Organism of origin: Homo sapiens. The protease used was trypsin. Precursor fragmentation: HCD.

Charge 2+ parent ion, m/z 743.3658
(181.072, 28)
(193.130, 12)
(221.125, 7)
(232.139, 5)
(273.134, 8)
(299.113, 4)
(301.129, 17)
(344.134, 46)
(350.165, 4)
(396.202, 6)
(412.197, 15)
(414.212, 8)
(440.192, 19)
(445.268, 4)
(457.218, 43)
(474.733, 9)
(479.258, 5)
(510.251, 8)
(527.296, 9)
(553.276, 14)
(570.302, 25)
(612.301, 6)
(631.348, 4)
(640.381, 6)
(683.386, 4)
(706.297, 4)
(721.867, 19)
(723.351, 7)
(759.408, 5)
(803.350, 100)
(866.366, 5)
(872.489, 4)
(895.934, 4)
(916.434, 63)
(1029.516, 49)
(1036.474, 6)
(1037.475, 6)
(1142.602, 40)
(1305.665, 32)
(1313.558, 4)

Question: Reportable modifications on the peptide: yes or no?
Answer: Yes. Reportable: carbamylation on the N-terminus.

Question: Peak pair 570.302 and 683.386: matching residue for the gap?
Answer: For a gap of 113.084, the match is leucine or isoleucine (L/I), with residue mass 113.084.

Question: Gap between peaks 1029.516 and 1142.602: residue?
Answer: The gap equals 113.086 and corresponds to leucine or isoleucine (L/I), which has a residue mass of 113.084.

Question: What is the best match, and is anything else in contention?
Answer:
  [+43.0058]-HYLILPSEEEGR	0.99

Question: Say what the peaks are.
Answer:
232.14 → y2 +GR
706.30 → y6
803.35 → y7 +P
916.43 → y8 +L
1029.52 → y9 +I
1142.60 → y10 +L
1305.67 → y11 +Y
181.07 → b1 +[+43.0058]-H
344.13 → b2 +Y
457.22 → b3 +L
570.30 → b4 +I
683.39 → b5 +L

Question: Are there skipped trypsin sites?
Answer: There are none.

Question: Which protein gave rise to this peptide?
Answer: Growth factor receptor-bound protein 7 (GRB7, Q14451), residues 479 to 490.

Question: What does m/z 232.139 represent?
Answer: At m/z 232.139: y2, corresponding to the last 2 residues (GR), charge 1+.

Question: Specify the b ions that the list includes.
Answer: b1, b2, b3, b4 and b5.